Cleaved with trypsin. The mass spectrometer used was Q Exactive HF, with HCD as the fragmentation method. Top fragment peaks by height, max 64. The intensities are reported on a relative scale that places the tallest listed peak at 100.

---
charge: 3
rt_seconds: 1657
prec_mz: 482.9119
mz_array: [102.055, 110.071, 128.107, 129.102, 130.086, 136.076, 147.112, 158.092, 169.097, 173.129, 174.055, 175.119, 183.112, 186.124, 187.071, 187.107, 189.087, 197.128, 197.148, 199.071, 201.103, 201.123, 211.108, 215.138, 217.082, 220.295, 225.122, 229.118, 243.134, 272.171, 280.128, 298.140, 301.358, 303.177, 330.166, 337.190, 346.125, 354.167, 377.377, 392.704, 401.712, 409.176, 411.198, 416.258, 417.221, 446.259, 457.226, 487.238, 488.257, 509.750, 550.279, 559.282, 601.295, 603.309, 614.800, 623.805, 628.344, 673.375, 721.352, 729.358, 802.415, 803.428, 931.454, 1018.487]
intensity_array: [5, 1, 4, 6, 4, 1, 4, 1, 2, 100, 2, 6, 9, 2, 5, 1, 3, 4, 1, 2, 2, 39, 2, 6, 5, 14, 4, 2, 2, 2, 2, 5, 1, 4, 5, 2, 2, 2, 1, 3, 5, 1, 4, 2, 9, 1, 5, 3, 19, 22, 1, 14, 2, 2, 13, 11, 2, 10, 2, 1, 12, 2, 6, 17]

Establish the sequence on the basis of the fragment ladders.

With m/z 482.9119 and charge 3+, the precursor has a neutral mass of 1445.714 Da.

From a start of water plus a proton (19.018), the y ions read from the C-terminal end:
y1 175.119: +156.101 = R
y2 303.177: +128.058 = Q
y3 417.221: +114.044 = N
y4 488.257: +71.036 = A
y5 673.375: +185.118 = K(+57.02)
y6 802.415: +129.040 = E
y7 931.454: +129.039 = E
y8 1018.487: +87.033 = S
Gap from the last y ion to MH+: 428.23 = residues not identified by this step

The b ladder begins at 1.007 (a proton) and is read from the N-terminus:
b2 201.123: +200.116 = a gap consistent with L/I + S, or T + V
b3 330.166: +129.043 = E

From b 330.166, y 1018.487 and the neutral mass: 99.08 = V

What the steps support is [200.116]EVSEEK[Carbamidomethyl]ANQR; they leave the rest open.

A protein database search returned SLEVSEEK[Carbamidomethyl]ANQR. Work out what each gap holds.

200.116 = SL (calculated 200.116)
Whole peptide: calculated 1445.711 Da, measured 1445.714.

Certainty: probable
Ions assigned: {"y1": 175.12, "y2": 303.18, "y3": 417.22, "y4": 488.26, "y5": 673.38, "y5++": 337.19, "y6": 802.42, "y6++": 401.71, "y7": 931.45, "y8": 1018.49, "y8++": 509.75, "y9++": 559.28, "y10++": 623.81, "b2": 201.12, "b3": 330.17, "y1-NH3": 158.09, "y6-H2O++": 392.70, "y7-H2O++": 457.23, "y9-H2O++": 550.28, "y10-H2O++": 614.80, "b2-H2O": 183.11, "a2": 173.13, "int VS-H2O": 169.10, "int VS": 187.11, "int SE-CO": 189.09, "int SE-H2O": 199.07, "int EV-H2O": 211.11, "int LE-CO": 215.14, "int SE": 217.08, "int LE-H2O": 225.12, "int EV": 229.12, "int LE": 243.13, "int SEE": 346.13, "immonium E": 102.06}